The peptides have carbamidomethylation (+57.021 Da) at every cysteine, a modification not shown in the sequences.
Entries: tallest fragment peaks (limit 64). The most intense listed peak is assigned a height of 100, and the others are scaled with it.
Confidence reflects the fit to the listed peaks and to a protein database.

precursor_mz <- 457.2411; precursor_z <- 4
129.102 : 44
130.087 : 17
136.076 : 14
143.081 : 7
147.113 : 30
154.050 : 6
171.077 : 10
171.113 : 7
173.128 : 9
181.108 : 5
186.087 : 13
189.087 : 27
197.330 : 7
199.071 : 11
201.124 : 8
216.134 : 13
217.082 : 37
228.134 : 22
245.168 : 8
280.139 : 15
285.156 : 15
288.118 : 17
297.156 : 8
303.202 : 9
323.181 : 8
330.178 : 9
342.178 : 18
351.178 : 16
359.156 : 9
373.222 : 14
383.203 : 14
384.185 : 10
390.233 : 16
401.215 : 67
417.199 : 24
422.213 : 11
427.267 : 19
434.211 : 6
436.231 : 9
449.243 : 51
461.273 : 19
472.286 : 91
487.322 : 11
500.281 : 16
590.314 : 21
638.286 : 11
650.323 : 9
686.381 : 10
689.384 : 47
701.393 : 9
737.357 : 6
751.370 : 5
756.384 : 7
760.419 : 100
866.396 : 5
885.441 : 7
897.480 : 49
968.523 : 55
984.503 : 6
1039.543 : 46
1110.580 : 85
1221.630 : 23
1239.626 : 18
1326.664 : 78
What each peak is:
ion	m/z
y1 +K	147.113
y3 +GV	303.202
y4 +S	390.233
y5 +A	461.273
y6 +E	590.314
y7 +V	689.384
y8 +A	760.419
y9 +H	897.480
y9++	449.243
y10 +A	968.523
y11 +A	1039.543
y12 +A	1110.580
y13 +E	1239.626
y14 +S	1326.664
b2 +SK	216.134
b3 +N	330.178
b4 +A	401.215
b5 +V	500.281
y1-H2O	129.102
y1-NH3	130.087
y13-H2O	1221.630
b4-H2O	383.203
b4-NH3	384.185
b6-H2O++	285.156
a4	373.222
a5	472.286
int(AA)	143.081
int(AV)	171.113
int(NA)	186.087
int(SE-CO)	189.087
int(SE-H2O)	199.071
int(SE)	217.082
int(AAH)	280.139
int(SEA)	288.118
int(AAAH)	351.178
int(SEAA)	359.156
Best hit: SKNAVSEAAAHAVEASGVK
Reliability: almost certain, 99%
Molecular formula: C76H128N24O28 | Calculated monoisotopic mass: 1824.9330 Da | Mass error: +1.3 ppm | Explained intensity: 80% | Protein match: tyrosinase (SMACR_01459, A0A8S8ZTB1) | Residues: 509-527 | Stretches of unproven order: S1-K2, G17-V18

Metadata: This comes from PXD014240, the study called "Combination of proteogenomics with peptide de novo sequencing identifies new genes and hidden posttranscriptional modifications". Sample organism: Sordaria macrospora. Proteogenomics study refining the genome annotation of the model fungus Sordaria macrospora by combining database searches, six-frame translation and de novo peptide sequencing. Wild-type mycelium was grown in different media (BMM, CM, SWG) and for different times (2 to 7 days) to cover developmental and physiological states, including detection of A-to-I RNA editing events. The sample: strain: R19027 (wild type); genotype: wild type; genome: PRJNA391581; material: mycelium; time: 7 days; medium: BMM liquid medium; method: trypsin digestion, pH 8. enzyme=trypsin.